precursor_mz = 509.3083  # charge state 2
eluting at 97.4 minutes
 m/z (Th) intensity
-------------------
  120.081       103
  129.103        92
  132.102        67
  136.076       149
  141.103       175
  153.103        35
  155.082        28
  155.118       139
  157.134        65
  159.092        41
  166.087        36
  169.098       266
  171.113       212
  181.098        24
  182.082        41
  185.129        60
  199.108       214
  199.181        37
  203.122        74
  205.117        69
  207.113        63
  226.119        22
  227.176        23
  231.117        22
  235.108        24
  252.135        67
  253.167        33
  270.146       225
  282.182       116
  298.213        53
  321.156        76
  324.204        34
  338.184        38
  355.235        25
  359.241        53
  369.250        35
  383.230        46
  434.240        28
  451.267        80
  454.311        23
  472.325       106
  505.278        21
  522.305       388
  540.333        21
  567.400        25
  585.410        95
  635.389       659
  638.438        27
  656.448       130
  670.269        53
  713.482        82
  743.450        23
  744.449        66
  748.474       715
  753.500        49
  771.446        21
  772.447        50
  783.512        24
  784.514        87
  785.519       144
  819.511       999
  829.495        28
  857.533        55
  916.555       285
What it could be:
* TPALIALRY | 99%
Modifications: none
Formula: C48H80N12O12
Error: +0.2 ppm
Explained intensity: 72%
Bonds covered: 8 of 8
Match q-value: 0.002
Order not shown by the fragments: none
Assigned peaks: 182.082 y1, 338.184 y2, 451.267 y3, 522.305 y4, 635.389 y5, 748.474 y6, 819.511 y7, 916.555 y8, 199.108 b2, 270.146 b3, 383.230 b4, 321.156 y2-NH3, 434.240 y3-NH3, 505.278 y4-NH3, 181.098 b2-H2O, 252.135 b3-H2O, 171.113 a2, 355.235 a4, 141.103 PA-CO internal, 157.134 AL-CO internal, 169.098 PA internal, 185.129 AL internal, 199.181 LI-CO internal, 227.176 LI internal, 282.182 PAL internal, 298.213 ALI internal, 369.250 ALIA internal, 454.311 IALR internal, 136.076 Y immonium

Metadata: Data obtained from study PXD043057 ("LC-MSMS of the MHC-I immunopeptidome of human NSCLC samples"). The sample was prepared from Homo sapiens. Conditions of this sample: material: lung tumor tissue; clinical group: non-small cell lung carcinoma; extract: MHC class I immunoprecipitation (W6/32), eluted peptides. The experiment did not involve protease digestion of the sample. Spectra were acquired on orbitrap.